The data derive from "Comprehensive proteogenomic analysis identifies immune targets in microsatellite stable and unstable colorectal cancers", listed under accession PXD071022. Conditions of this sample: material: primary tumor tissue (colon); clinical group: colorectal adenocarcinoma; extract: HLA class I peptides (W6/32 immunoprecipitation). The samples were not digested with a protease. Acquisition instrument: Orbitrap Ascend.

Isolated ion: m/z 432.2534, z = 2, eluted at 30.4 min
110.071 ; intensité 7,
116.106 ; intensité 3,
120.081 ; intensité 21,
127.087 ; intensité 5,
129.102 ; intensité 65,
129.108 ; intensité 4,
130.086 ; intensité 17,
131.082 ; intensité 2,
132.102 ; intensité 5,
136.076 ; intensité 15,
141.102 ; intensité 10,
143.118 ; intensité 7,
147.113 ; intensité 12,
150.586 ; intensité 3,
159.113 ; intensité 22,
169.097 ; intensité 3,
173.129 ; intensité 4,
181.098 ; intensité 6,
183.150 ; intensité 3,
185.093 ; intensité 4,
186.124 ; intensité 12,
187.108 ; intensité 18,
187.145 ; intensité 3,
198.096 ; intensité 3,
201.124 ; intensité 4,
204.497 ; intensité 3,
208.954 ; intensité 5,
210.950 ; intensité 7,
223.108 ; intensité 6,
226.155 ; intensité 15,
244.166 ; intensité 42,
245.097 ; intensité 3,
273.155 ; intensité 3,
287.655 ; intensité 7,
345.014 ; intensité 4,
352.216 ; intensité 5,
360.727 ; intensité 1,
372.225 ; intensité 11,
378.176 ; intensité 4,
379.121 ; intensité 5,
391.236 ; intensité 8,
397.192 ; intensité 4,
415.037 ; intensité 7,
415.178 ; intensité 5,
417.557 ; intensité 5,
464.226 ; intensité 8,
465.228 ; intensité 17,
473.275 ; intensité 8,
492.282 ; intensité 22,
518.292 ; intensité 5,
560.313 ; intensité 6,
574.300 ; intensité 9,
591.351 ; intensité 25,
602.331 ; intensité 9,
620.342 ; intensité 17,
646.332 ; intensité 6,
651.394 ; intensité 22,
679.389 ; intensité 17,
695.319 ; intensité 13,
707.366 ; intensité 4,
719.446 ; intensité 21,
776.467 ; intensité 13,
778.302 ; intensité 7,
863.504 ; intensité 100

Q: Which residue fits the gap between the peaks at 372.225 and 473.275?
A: Between the peaks lies a gap of 101.050, matching threonine (T), for which the residue mass is 101.048.

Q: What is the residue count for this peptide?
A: The peptide has 8 residues.

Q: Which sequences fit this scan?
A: SGKVTFPK
Est. probability: 99%

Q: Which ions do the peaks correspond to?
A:
y1 +K: 147.113
y2 +P: 244.166
y3 +F: 391.236
y4 +T: 492.282
y5 +V: 591.351
y6 +K: 719.446
y7 +G: 776.467
b3 +SGK: 273.155
b4 +V: 372.225
b5 +T: 473.275
b6 +F: 620.342
y1-H2O: 129.102
y1-NH3: 130.086
y2-H2O: 226.155
b6-H2O: 602.331
prec: 863.504
immonium F: 120.081